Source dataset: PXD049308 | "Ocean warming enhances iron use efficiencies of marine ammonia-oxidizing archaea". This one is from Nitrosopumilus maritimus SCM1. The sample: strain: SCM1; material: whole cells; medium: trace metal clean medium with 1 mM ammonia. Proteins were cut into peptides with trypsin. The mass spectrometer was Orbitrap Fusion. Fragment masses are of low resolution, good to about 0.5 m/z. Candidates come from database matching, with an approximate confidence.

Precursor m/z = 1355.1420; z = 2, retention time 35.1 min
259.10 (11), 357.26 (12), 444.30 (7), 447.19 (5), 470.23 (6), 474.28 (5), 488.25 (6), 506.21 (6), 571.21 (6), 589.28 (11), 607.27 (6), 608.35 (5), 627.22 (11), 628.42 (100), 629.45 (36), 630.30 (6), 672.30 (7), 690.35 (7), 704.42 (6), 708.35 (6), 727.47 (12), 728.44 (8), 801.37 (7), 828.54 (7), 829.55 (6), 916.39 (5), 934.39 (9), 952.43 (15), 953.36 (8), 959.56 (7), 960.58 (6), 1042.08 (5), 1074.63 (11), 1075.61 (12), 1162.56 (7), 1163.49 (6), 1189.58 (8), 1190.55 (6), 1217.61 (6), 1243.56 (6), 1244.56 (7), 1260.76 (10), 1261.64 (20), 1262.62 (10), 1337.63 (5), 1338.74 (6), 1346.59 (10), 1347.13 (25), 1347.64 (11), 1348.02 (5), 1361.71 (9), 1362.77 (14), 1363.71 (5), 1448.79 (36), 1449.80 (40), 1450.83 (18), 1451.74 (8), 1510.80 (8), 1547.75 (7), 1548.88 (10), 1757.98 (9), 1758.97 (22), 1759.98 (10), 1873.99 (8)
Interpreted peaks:
357.26	y3
444.30	y4
488.25	b5-H2O
506.21	b5
589.28	b6-H2O
607.27	b6
628.42	y6
629.45	y6 M+1
690.35	b7-H2O
708.35	b7
727.47	y7
828.54	y8
934.39	b9-H2O
952.43	b9
953.36	b9 M+1
959.56	y9
1074.63	y10
1162.56	b11
1163.49	b11 M+1
1243.56	b12-H2O
1244.56	b12-NH3
1260.76	y12
1261.64	b12
1262.62	b12 M+1
1361.71	y13
1448.79	y14
1449.80	b14
1450.83	b14 M+1
1547.75	y15
1757.98	y17
ID: SDSTDTTEDPLVSTSVDMTVPSSPIK
P(correct): 0.99
Also possible: -
PTMs: none; Molecular formula: C112H185N27O48S; Theoretical neutral mass: 2708.2586 Da; Error: +4.0 ppm; Protein match: Fibronectin type III domain protein (Nmar_1047, A9A3L1); Stretches of unproven order: S1-D5, E8-D9, P10-L11, S15-V16, P21-S22, P24-K26